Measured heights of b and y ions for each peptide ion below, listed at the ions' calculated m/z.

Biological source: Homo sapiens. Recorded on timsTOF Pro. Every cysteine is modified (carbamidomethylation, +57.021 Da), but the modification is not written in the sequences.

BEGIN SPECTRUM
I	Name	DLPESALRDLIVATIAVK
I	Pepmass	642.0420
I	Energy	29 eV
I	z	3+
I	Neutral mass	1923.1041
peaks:
"229.118","31.4" (b2)
"246.181","53.5" (y2)
"430.302","61.5" (y4)
"441.738","100.0" (b8^2)
"455.214","43.2" (b4)
"499.251","31.0" (b9^2)
"531.350","33.8" (y5)
"542.246","44.6" (b5)
"555.793","86.9" (b10^2)
"602.387","28.2" (y6)
"701.456","34.7" (y7)
"735.456","53.0" (y14^2)
"799.977","43.7" (y15^2)
"814.540","11.7" (y8)
"839.972","39.9" (b16^2)
"848.504","60.1" (y16^2)
"882.468","72.8" (b8)
"997.495","34.3" (b9)
"1110.579","44.1" (b10)
END SPECTRUM

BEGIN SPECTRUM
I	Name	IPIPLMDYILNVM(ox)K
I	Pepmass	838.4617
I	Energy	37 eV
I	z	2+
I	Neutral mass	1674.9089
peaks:
"211.144","96.2" (b2)
"324.228","50.8" (b3)
"393.217","100.0" (y3)
"507.260","72.0" (y4)
"534.365","50.8" (b5)
"620.344","62.9" (y5)
"665.405","22.7" (b6)
"733.428","40.9" (y6)
"780.432","15.9" (b7)
"943.496","26.5" (b8)
"1011.518","27.3" (y8)
"1255.642","40.2" (y10)
"1352.695","7.6" (y11)
END SPECTRUM

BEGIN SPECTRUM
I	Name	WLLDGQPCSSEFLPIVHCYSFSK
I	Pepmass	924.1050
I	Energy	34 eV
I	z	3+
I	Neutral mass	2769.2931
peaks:
"300.171","66.4" (b2)
"631.309","78.1" (y5)
"713.362","64.1" (b6)
"928.398","26.6" (y7)
"1179.530","100.0" (y20^2)
"1236.072","53.9" (y21^2)
"1237.603","14.8" (y10)
END SPECTRUM

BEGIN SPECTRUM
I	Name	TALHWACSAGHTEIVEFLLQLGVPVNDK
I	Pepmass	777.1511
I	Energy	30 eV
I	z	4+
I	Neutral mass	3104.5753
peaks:
"376.183","82.8" (y3)
"572.304","100.0" (y5)
"728.394","86.2" (y7)
"841.478","62.1" (y8)
"969.536","60.9" (y9)
"1069.030","73.6" (b19^2)
"1133.060","54.0" (b20^2)
END SPECTRUM

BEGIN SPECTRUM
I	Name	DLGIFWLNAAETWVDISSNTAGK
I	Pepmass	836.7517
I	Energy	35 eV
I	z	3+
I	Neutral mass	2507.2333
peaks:
"229.118","100.0" (b2)
"286.140","64.1" (b3)
"399.224","66.0" (b4)
"490.262","85.2" (y5)
"496.256","94.2" (y10^2)
"546.292","72.4" (b5)
"577.294","51.9" (y6)
"589.296","39.1" (y11^2)
"664.326","45.5" (y7)
"732.372","45.5" (b6)
"777.410","39.1" (y8)
"832.400","19.9" (y16^2)
"845.456","32.0" (b7)
"892.437","40.4" (y9)
"959.499","65.4" (b8)
"991.505","43.6" (y10)
"1030.536","47.4" (b9)
"1055.516","64.7" (y19^2)
"1230.615","59.6" (b11)
"1331.663","31.4" (b12)
END SPECTRUM

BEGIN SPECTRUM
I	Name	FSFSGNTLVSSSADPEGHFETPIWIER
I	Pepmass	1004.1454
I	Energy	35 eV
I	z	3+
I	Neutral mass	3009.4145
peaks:
"235.108","50.5" (b2)
"304.162","61.8" (y2)
"382.176","75.3" (b3)
"417.246","43.0" (y3)
"469.208","62.4" (b4)
"603.325","53.2" (y4)
"640.273","21.0" (b6)
"664.343","72.6" (y10^2)
"692.854","25.3" (y11^2)
"716.409","32.3" (y5)
"741.320","25.3" (b7)
"805.902","62.9" (y13^2)
"813.462","39.3" (y6)
"854.404","100.0" (b8)
"863.415","49.5" (y14^2)
"898.934","32.8" (y15^2)
"914.509","28.0" (y7)
"942.450","4.8" (y16^2)
"953.473","37.6" (b9)
"984.442","40.3" (b19^2)
"985.966","52.1" (y17^2)
"1029.482","68.3" (y18^2)
"1040.505","31.2" (b10)
"1048.963","21.0" (b20^2)
"1079.016","60.7" (y19^2)
"1099.487","20.4" (b21^2)
"1127.537","11.3" (b11)
"1135.558","30.1" (y20^2)
"1186.082","51.1" (y21^2)
"1190.620","25.8" (y9)
"1214.569","5.9" (b12)
"1243.103","41.4" (y22^2)
"1271.614","5.4" (y23^2)
"1315.130","49.5" (y24^2)
"1400.633","72.0" (b14)
"1432.180","25.3" (y26^2)
"1610.796","40.9" (y13)
END SPECTRUM

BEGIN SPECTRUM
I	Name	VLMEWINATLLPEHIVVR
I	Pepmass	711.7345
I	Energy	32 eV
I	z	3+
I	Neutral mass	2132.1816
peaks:
"473.243","30.7" (b4)
"486.340","33.5" (y4)
"623.399","25.0" (y5)
"624.377","49.0" (y11^2)
"737.941","42.9" (y13^2)
"830.980","100.0" (y14^2)
"849.494","31.1" (y7)
"961.022","31.1" (y16^2)
"962.578","19.8" (y8)
"1176.710","35.8" (y10)
END SPECTRUM

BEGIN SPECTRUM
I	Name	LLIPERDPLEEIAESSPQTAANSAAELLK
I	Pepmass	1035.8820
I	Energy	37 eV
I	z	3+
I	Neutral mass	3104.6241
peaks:
"340.259","34.2" (b3)
"373.281","35.4" (y3)
"502.324","28.1" (y4)
"608.830","39.7" (y12^2)
"644.398","13.3" (y6)
"653.356","41.5" (b11^2)
"657.357","80.0" (y13^2)
"700.873","26.4" (y14^2)
"709.898","24.4" (b12^2)
"731.430","31.0" (y7)
"745.417","24.1" (b13^2)
"808.910","24.6" (y16^2)
"809.938","100.0" (b14^2)
"837.483","16.2" (b7)
"844.429","32.5" (y17^2)
"853.454","13.0" (b15^2)
"896.970","19.4" (b16^2)
"916.510","15.6" (y9)
"965.492","9.6" (y19^2)
"987.547","18.0" (y10)
"1009.526","20.0" (b18^2)
"1060.050","30.2" (b19^2)
"1088.595","16.2" (y11)
"1131.087","14.8" (b21^2)
"1313.706","10.4" (y13)
END SPECTRUM

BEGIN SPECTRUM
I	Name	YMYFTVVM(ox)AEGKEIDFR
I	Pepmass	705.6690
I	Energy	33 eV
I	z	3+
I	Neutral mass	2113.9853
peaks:
"219.111","90.8" (y3^2)
"295.111","27.6" (b2)
"705.358","31.6" (y12^2)
"829.416","31.0" (y14^2)
"910.948","100.0" (y15^2)
"976.468","31.0" (y16^2)
END SPECTRUM

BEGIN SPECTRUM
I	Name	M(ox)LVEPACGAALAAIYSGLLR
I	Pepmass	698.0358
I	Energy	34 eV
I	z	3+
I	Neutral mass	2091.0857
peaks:
"360.195","65.3" (b3)
"458.309","56.5" (y4)
"489.238","40.3" (b4)
"545.341","45.2" (y5)
"657.328","77.5" (b6)
"708.404","54.8" (y6)
"821.488","100.0" (y7)
"892.525","41.1" (y8)
"945.417","17.7" (b9)
"963.562","47.6" (y9)
"1016.454","21.0" (b10)
END SPECTRUM

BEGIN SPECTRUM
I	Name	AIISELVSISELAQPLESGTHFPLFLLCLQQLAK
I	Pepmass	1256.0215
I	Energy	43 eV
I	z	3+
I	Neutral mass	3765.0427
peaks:
"385.245","86.4" (b4)
"514.287","78.7" (b5)
"627.371","96.1" (b6)
"726.440","61.2" (b7)
"813.472","35.9" (b8)
"926.556","76.7" (b9)
"973.550","87.4" (y8)
"987.037","86.4" (y17^2)
"1086.634","91.3" (y9)
"1220.656","100.0" (y21^2)
"1312.717","79.6" (y23^2)
"1326.751","76.7" (b13)
END SPECTRUM

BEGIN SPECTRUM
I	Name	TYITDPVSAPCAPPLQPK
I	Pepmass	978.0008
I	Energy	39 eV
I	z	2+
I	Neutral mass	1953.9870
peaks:
"244.166","100.0" (y2)
"265.118","8.3" (b2)
"378.202","42.7" (b3)
"479.250","26.1" (b4)
"582.361","38.7" (y5)
"594.277","46.2" (b5)
"679.414","60.9" (y6)
"691.330","36.0" (b6)
"790.398","28.5" (b7)
"877.430","25.7" (b8)
"910.482","34.0" (y8)
"948.467","27.3" (b9)
"1007.534","38.3" (y9)
"1078.571","42.7" (y10)
"1165.603","19.4" (y11)
"1476.752","21.3" (y14)
END SPECTRUM

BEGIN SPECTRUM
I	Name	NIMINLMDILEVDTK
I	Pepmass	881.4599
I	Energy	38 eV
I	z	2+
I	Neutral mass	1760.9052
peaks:
"228.134","51.3" (b2)
"359.175","100.0" (b3)
"363.187","42.7" (y3)
"462.256","66.7" (y4)
"472.259","64.9" (b4)
"586.302","82.9" (b5)
"591.298","81.2" (y5)
"699.386","49.6" (b6)
"704.383","52.1" (y6)
"932.494","33.3" (y8)
"1063.534","49.6" (y9)
"1176.618","87.2" (y10)
END SPECTRUM